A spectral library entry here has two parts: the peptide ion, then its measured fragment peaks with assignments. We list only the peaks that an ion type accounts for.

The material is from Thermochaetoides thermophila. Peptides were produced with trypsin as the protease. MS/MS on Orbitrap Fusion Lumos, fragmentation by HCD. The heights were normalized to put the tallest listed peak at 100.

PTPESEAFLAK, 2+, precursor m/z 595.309
181.10	3	b2-H2O
199.11	37	b2
209.09	1	int. PE-H2O
218.15	6	y2
227.10	12	int. PE
288.12	1	int. SEA
314.14	3	int. PES
331.23	4	y3
435.19	2	int. SEAF
443.18	3	int. PESE
478.30	5	y4
487.25	6	y9-H2O++
496.26	84	y9++
514.22	4	int. PESEA
546.78	9	y10++
549.34	6	y5
661.28	8	int. PESEAF
678.38	3	y6
712.32	1	b7
765.41	32	y7
859.38	1	b8
876.45	3	y8-H2O
894.46	20	y8
973.50	2	y9-H2O
991.51	100	y9
1092.56	8	y10
Conf.: 0.99

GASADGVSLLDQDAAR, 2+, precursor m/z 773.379
198.09	10	b3-H2O
216.10	7	b3
269.12	6	b4-H2O
274.10	7	int. SAD
317.19	9	y3
384.15	7	b5-H2O
402.16	4	b5
441.17	4	b6-H2O
540.24	10	b7-H2O
543.25	5	y5-NH3
558.25	4	b7
560.28	21	y5
627.27	4	b8-H2O
675.30	23	y6
788.39	33	y7
901.47	29	y8
988.50	100	y9
1087.58	12	y10
1144.59	28	y11
1259.62	22	y12
Conf.: 0.99

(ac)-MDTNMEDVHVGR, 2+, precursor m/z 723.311
216.10	13	int. TN
232.14	75	y2
289.08	35	b2
331.12	24	int. DTN
331.21	38	y3
372.12	28	b3-H2O
390.13	18	b3
468.27	73	y4
486.16	12	b4-H2O
504.18	23	b4
567.34	74	y5
579.27	17	y10++
628.27	11	y11-NH3++
635.22	19	b5
636.79	13	y11++
682.36	70	y6
714.80	16	precursor-NH3++
793.39	15	y7-H2O
811.41	100	y7
942.45	100	y8
1039.46	23	y9-NH3
1056.49	66	y9
1115.42	15	b9
1140.50	12	y10-NH3
1157.54	18	y10
1214.48	11	b10
1255.54	13	y11-NH3
1272.57	27	y11
Conf.: 0.99

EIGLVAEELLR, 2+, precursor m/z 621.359
201.09	2	int. AE
215.14	63	a2
225.12	17	b2-H2O
243.13	11	b2
270.18	4	int. GLV
271.18	2	y2-NH3
282.14	11	b3-H2O
284.20	2	int. IGL
288.20	3	y2
300.16	20	b3
330.13	2	int. AEE
385.24	7	a4
395.23	17	b4-H2O
401.29	6	y3
413.24	7	b4
443.21	1	int. AEEL
484.31	2	a5
494.30	4	b5-H2O
512.31	2	b5
530.33	12	y4
565.33	1	b6-H2O
641.36	2	y5-H2O
659.37	23	y5
712.39	2	b7
730.41	100	y6
812.46	1	y7-NH3
829.48	84	y7
942.56	9	y8
999.58	71	y9
Conf.: 0.99

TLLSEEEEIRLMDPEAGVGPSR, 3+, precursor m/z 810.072
187.14	97	a2
201.12	4	int. LS
215.14	58	b2
328.22	6	b3
399.20	3	y4-NH3
416.23	7	y4
435.23	7	y9++
516.26	3	int. RLMD
572.32	9	y6
643.35	15	y7
692.85	6	y13++
749.39	8	y14++
772.39	3	y8
813.91	6	y15++
869.45	100	y9
878.44	11	y16++
933.96	3	y17-H2O++
942.96	19	y17++
984.47	9	y10
998.47	4	b18-NH3++
1007.48	18	y18++
1041.99	3	y19-H2O++
1050.99	72	y19++
1098.53	4	y20-H2O++
1107.54	59	y20++
1115.52	4	y11
1228.59	5	y12
1559.76	4	b13
1560.76	4	b13 13C
Conf.: 0.99